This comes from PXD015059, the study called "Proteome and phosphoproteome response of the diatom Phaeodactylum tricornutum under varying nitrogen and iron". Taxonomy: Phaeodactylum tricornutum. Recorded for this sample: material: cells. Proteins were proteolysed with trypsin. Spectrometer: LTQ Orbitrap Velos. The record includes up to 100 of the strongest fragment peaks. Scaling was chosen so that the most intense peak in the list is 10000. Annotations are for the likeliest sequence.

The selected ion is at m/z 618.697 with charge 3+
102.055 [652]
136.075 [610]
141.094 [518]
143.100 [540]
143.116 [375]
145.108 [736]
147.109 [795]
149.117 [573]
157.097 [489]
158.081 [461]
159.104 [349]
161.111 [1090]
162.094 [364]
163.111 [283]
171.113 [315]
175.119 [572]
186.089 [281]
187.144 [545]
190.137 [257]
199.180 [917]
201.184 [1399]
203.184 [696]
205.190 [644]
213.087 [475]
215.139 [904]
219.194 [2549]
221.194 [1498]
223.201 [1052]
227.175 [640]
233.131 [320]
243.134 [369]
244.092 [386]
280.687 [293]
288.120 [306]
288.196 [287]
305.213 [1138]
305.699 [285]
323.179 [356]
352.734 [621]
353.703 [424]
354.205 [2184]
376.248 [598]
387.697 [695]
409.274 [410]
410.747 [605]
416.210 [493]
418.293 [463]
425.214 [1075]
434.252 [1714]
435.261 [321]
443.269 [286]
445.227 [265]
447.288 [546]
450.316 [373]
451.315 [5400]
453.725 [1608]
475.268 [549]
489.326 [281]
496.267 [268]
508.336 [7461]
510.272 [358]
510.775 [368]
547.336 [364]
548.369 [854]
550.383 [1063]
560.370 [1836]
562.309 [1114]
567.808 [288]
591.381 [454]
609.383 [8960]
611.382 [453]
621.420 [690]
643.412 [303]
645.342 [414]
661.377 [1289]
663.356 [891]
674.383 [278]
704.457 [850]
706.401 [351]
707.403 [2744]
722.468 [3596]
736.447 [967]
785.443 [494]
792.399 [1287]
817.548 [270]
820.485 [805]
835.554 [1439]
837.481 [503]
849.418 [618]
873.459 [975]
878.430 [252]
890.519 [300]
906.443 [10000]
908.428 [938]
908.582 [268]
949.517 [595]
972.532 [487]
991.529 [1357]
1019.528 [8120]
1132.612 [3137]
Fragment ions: [(102.055, "E immonium"), (143.116, "int(GI-CO)"), (171.113, "int(GI)"), (187.144, "int(LT-CO)"), (199.180, "int(IL-CO)"), (215.139, "int(LT)"), (227.175, "int(IL)"), (244.092, "int(EGG)"), (305.213, "tag ion"), (352.734, "y4-H2O++"), (409.274, "y5-H2O++"), (434.252, "b1"), (451.315, "y1"), (508.336, "y2"), (562.309, "b2"), (609.383, "y3"), (645.342, "b3-H2O"), (663.356, "b3"), (704.457, "y4-H2O"), (722.468, "y4"), (792.399, "b4"), (817.548, "y5-H2O"), (835.554, "y5"), (849.418, "b5"), (906.443, "b6"), (991.529, "a7"), (1019.528, "b7"), (1132.612, "b8")]
Likeliest peptide: (+304.21)-EQTEGGILLTGK(+304.21)
Confidence: 0.99
Modifications: an iTRAQ 8-plex tag on the N-terminus and an iTRAQ 8-plex tag on K12 | Chemical formula: C67[13C]14H140N20[15N]2O26 | Share of listed intensity explained: 57% | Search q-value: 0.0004 | From protein: 20 kDa chaperonin, chloroplastic (PTTT1_LOCUS7215, A0A8J9SZJ8) | Residues: 65-76 | Taxon: Phaeodactylum tricornutum | Observed mass: 1853.069 Da | Residues whose order the peaks leave open: none